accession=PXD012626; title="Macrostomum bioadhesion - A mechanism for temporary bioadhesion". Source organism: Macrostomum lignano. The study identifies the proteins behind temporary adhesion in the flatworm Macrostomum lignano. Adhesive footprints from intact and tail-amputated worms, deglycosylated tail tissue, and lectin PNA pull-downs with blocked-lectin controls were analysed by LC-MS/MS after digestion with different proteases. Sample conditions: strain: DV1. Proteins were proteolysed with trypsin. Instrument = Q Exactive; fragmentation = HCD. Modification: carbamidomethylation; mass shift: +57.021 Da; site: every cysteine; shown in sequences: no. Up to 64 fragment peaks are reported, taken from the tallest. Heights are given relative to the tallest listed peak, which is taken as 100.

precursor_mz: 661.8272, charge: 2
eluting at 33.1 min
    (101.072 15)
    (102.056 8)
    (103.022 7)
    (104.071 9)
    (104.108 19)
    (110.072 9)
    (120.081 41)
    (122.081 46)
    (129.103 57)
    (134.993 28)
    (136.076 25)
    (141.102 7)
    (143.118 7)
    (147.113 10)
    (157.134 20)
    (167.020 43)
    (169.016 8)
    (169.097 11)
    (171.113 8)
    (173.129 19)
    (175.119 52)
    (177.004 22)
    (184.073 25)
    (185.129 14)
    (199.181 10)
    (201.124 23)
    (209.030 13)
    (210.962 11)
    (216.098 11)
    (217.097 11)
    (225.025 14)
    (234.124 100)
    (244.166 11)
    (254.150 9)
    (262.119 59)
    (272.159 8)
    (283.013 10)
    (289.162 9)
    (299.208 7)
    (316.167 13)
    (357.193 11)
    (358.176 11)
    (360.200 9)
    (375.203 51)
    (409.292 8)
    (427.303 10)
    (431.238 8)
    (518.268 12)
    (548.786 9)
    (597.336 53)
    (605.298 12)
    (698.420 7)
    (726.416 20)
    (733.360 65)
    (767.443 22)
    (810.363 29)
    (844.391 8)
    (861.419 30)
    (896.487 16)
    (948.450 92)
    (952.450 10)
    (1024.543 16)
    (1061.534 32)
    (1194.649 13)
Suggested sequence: NFLSQAGSSAAGGR, probability 99%
Modified residues: none
Formula: C54H87N19O20
Monoisotopic mass: 1321.6375 Da
Bonds covered: 10 of 13
From protein: Sm domain-containing protein (BOX15_Mlig003684g1, A0A267EZA0)
Residues: 125-138
Protein's organism: Macrostomum lignano
Observed mass: 1321.640 Da
Order taken from the database: N1-F2, A6-G7
Marked peaks: {"Imm-Q": 101.072, "Imm-F": 120.081, "int. LS-CO": 173.129, "y1": 175.119, "int. LS": 201.124, "int. SQ": 216.098, "a2": 234.124, "b2": 262.119, "y3": 289.162, "b3-H2O": 357.193, "b3-NH3": 358.176, "y4": 360.200, "b3": 375.203, "y5": 431.238, "y6": 518.268, "y7": 605.298, "y9": 733.360, "y10-NH3": 844.391, "y10": 861.419, "y11": 948.450, "y12": 1061.534}